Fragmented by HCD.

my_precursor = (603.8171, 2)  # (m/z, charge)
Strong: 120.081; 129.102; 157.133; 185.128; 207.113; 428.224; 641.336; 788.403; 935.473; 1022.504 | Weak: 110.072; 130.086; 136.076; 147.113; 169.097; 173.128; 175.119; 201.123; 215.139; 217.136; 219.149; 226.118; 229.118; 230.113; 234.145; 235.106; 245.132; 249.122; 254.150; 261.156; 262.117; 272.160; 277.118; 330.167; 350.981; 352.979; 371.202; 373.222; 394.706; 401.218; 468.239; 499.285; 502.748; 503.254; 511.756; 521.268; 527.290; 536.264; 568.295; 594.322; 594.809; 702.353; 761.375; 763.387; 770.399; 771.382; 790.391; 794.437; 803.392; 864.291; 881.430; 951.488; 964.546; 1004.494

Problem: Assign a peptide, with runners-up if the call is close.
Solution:
1. AISFFNVGHSK - 99%

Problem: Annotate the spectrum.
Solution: 110.07 = immonium H, 120.08 = immonium F, 129.10 = y1-H2O, 130.09 = y1-NH3, 147.11 = y1, 157.13 = a2, 173.13 = internal IS-CO, 185.13 = b2, 201.12 = internal IS, 207.11 = internal SF-CO, 234.15 = y2, 235.11 = internal SF, 254.15 = b3-H2O, 262.12 = internal FN, 272.16 = b3, 371.20 = y3, 394.71 = y7(2+), 401.22 = b4-H2O, 428.22 = y4, 468.24 = y8(2+), 502.75 = y9-H2O(2+), 511.76 = y9(2+), 527.29 = y5, 568.30 = y10(2+), 594.81 = precursor-H2O(2+), 641.34 = y6, 770.40 = y7-H2O, 771.38 = y7-NH3, 788.40 = y7, 935.47 = y8, 1004.49 = y9-H2O, 1022.50 = y9